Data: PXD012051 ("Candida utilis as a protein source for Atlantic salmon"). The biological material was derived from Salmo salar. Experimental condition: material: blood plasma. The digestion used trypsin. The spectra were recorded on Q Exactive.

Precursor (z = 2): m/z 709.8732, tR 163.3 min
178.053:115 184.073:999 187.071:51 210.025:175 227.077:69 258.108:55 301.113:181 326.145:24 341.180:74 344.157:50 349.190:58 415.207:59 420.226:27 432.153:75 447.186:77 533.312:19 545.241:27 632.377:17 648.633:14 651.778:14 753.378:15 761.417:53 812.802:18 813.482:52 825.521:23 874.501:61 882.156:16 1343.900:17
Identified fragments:
  349.190 y3
  420.226 y4
  533.312 y5
  632.377 y6
  761.417 y7
  874.501 y8
  301.113 b3
  432.153 b4
  545.241 b5
Peptide call: (carb)-AGEMLLEVLAMAK
Probability: 0.85
Cleavages seen: 8 of 12 | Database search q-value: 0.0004 | Organism: Salmo salar | Neutral mass: 1417.732 Da | Stretches of unproven order: A1-E3, M11-K13